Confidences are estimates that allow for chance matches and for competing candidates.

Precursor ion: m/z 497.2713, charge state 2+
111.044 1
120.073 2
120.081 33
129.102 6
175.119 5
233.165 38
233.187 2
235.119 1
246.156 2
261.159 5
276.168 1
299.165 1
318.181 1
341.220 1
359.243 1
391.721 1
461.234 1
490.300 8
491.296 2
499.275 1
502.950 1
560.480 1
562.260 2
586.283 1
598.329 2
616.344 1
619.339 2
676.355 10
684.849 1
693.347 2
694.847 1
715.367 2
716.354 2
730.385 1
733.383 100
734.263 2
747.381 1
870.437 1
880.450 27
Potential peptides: {"LFGGETLTR": "very strong"}
Calculated monoisotopic mass: 992.5291 Da
Matched intensity: 86%
From protein: Kelch domain-containing protein 9 (KLHDC9, Q8NEP7)
Taxon: Homo sapiens
Fragment annotation: {"120.081": "Imm-F", "175.119": "y1", "233.165": "a2", "261.159": "b2", "276.168": "y2", "318.181": "b3", "490.300": "y4", "619.339": "y5", "676.355": "y6", "715.367": "y7-H2O", "716.354": "y7-NH3", "733.383": "y7", "880.450": "y8"}

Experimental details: The material is from Homo sapiens. For these spectra the fragmentation method was HCD.